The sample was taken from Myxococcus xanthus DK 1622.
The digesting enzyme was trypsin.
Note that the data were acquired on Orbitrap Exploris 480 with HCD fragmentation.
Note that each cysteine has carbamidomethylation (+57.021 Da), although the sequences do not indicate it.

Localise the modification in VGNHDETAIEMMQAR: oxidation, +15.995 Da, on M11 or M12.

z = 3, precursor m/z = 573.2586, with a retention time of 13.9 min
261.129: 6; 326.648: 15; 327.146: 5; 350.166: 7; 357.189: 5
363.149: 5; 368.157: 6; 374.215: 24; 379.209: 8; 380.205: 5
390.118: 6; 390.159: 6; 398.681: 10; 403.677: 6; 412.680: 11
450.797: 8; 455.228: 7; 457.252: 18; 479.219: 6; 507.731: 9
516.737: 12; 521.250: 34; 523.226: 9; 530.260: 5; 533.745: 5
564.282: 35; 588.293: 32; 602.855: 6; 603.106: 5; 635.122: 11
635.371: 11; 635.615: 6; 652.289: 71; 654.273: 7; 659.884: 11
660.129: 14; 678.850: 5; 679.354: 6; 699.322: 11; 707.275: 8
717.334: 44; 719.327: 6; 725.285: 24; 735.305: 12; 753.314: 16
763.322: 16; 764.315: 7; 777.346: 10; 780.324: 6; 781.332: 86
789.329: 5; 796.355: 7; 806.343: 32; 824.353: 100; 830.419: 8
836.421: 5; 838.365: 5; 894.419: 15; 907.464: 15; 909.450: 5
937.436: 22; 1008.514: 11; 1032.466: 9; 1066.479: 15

The site turns out to be M12: VGNHDETAIEMM(ox)QAR. A modification at M12 accounts for y_4 2+ at 261.129 and y_4 at 521.250, whereas one at M11 does not.

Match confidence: confident, 99%
Peak identities: y_4 2+ 261.129, y_5 2+ 326.648, y_3-NH3 357.189, b_7-H2O 2+ 368.157, y_3 374.215, b_8-H2O 2+ 403.677, b_8 2+ 412.680, y_4-CH4SO 457.252, y_4 521.250, b_5 523.226, b_10 2+ 533.745, y_5-CH4SO 588.293, y_5 652.289, y_6-CH4SO 717.334, b_7-H2O 735.305, b_7 753.314, y_6-H2O 763.322, y_6 781.332, a_8 796.355, b_8-H2O 806.343, b_8 824.353, y_7-CH4SO 830.419, y_7 894.419, b_9 937.436, b_10 1066.479